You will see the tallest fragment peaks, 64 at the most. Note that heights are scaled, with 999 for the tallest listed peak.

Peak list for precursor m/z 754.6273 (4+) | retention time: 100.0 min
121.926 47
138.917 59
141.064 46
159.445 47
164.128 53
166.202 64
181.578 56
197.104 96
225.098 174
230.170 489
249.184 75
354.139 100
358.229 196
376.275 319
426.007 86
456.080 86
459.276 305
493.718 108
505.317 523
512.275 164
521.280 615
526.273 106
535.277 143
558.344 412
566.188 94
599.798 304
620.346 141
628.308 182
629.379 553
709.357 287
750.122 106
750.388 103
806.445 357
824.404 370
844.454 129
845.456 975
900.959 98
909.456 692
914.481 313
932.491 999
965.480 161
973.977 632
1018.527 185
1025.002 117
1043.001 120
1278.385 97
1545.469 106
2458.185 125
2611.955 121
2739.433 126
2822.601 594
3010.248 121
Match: (tmt)-QTVATDSHEGLTENREPDSVDEK(tmt)
Confidence: almost certain
Intensity explained: 71% | Bond coverage: 16 of 22 | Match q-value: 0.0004 | From protein: DNA polymerase iota (POLI, Q9UNA4) | Observed mass: 3014.480 Da
Fragment annotation:
376.28	y1
505.32	y2
620.35	y3
806.45	y5
1018.53	y7
709.36	y10(2+)
824.40	y12(2+)
909.46	y14(2+)
973.98	y15(2+)
358.23	b1
459.28	b2
558.34	b3
629.38	b4
845.46	b6
932.49	b7
535.28	b8(2+)
599.80	b9(2+)
628.31	b10(2+)
914.48	b7-H2O
526.27	b8-H2O(2+)
750.12	parent-H2O(4+)
197.10	internal SH-CO
225.10	internal SH
354.14	internal SHE
230.17	whole tag

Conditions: The sample was taken from Homo sapiens. Experimental condition: material: lung tissue; clinical group: never-smoker lung adenocarcinoma without EGFR or ALK alteration; extract: tryptic peptides, high-pH reversed-phase fraction, global proteome; fraction: 24. The sample was digested using trypsin. MS/MS on Q Exactive, fragmentation by HCD.